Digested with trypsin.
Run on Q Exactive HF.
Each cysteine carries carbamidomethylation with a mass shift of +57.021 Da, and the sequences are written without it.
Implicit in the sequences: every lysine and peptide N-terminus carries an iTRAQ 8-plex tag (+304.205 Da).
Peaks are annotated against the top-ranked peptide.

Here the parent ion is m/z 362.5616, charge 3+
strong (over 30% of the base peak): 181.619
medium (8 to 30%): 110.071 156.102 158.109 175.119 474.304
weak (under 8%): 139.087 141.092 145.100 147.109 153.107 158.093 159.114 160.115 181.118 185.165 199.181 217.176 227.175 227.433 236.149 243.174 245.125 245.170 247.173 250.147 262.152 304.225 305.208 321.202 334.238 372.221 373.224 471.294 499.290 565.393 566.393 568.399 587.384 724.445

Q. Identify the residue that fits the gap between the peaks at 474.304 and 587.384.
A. The step is 113.080; leucine or isoleucine (L/I) has residue mass 113.084 and matches it.

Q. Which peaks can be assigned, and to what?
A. y1 = 175.119 | y4 = 474.304 | y5 = 587.384 | y6 = 724.445 | b2 = 499.290 | b2(2+) = 250.147 | y1-NH3 = 158.093 | a1 = 334.238 | a2 = 471.294 | imm(H) = 110.071

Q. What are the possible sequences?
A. GHIISVR 90%

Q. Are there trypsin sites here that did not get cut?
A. Zero missed sites.